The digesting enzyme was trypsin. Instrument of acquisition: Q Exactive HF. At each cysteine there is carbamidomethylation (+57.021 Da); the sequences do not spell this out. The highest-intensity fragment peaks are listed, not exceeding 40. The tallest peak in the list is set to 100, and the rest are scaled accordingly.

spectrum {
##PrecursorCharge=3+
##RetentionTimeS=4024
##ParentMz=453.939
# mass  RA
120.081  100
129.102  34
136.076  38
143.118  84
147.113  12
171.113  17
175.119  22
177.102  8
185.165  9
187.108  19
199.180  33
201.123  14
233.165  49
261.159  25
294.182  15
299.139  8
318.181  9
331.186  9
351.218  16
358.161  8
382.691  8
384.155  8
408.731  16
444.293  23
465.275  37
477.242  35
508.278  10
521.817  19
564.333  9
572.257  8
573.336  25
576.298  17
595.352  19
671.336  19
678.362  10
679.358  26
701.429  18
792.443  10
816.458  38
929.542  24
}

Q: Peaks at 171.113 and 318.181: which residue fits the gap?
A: A residue mass of 147.068, that of phenylalanine (F), matches the observed gap of 147.068.

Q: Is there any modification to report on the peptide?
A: No.

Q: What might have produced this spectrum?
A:
1. GLFIIDKEGVLR [99%]

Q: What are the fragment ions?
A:
- imm(F), 120.081
- a2, 143.118
- b2, 171.113
- y1, 175.119
- LF-CO internal, 233.165
- LF internal, 261.159
- b3, 318.181
- y6^2, 351.218
- y7^2, 408.731
- y4, 444.293
- y8^2, 465.275
- y9^2, 521.817
- y5, 573.336
- y10^2, 595.352
- y6, 701.429
- y7, 816.458
- y8, 929.542